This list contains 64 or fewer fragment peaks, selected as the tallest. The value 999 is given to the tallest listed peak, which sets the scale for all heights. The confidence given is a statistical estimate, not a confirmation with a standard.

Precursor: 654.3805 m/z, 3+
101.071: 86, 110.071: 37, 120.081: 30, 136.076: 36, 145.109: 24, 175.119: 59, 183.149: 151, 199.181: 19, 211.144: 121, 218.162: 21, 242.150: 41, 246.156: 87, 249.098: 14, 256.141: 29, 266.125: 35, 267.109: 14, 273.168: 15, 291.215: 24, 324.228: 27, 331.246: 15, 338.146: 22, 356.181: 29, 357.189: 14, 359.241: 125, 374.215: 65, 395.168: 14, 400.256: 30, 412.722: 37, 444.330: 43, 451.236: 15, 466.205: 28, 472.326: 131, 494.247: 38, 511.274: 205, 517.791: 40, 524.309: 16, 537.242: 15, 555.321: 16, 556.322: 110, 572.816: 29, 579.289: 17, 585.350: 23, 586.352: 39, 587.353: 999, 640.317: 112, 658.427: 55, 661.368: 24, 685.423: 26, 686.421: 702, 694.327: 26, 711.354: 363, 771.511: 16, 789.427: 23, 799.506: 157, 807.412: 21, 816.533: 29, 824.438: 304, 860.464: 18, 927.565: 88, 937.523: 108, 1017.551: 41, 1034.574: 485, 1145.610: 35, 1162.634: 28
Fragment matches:
y(1) 175.119
y(3) 374.215
y(4) 511.274
y(4)^2 256.141
y(5) 640.317
y(6) 711.354
y(6)^2 356.181
y(7) 824.438
y(7)^2 412.722
y(8) 937.523
y(9) 1034.574
y(9)^2 517.791
y(10) 1162.634
b(1) 246.156
b(2) 359.241
b(3) 472.326
b(4) 587.353
b(5) 686.421
b(6) 799.506
b(7) 927.565
y(3)-17 357.189
y(4)-17 494.247
y(6)-17 694.327
y(7)-17 807.412
y(9)-17 1017.551
y(10)-17 1145.610
y(10)-18^2 572.816
a(1) 218.162
a(2) 331.246
a(3) 444.330
a(5) 658.427
a(6) 771.511
int(PL-28) 183.149
int(PL) 211.144
int(LQ) 242.150
int(EH-18) 249.098
int(HQ) 266.125
int(EH) 267.109
int(PLI) 324.228
int(AEH) 338.146
int(EHQ) 395.168
int(AEHQ) 466.205
int(PLIAE) 524.309
int(PLIAEH) 661.368
imm Q 101.071
imm H 110.071
tag ion 145.109
Matches:
- (itraq4)-TLIDVLQPLIAEHQAR (prob. 99%)
PTMs: an iTRAQ 4-plex tag on the N-terminus
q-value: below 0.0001
Order taken from the database: Q14-A15

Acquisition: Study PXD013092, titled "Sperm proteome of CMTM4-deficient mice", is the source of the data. Origin (species): Mus musculus. The sample: material: sperm; itraq mix: Cmtm4 knockout and wild type. Proteins were proteolysed with trypsin. For these measurements the instrument was Q Exactive.